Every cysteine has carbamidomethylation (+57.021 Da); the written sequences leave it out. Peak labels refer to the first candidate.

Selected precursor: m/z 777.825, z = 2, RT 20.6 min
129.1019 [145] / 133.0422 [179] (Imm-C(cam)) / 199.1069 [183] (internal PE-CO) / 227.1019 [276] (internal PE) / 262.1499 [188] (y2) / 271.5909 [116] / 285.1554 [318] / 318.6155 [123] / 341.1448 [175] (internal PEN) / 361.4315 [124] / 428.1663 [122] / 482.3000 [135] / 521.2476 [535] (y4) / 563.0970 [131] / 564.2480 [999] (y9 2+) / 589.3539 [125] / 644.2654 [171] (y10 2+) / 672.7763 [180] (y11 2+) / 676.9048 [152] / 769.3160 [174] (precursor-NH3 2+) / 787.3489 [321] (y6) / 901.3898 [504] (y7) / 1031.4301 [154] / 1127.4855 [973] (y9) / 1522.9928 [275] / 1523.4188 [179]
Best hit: (-17.03)-QVGCPENHECVSR - 0.99
Modified residues: cyclisation to pyroglutamate on the N-terminus
Taxon: Dictyostelium discoideum
Observed mass: 1553.635 Da
Order taken from the database: Q1-V2, P5-E6, H8-E9, C10-V11, S12-R13

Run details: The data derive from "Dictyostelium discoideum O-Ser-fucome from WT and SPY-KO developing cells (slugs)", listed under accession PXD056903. Species sampled: Dictyostelium discoideum. For digestion, trypsin was used. Fragmentation was carried out by HCD, with Q Exactive Plus as the instrument.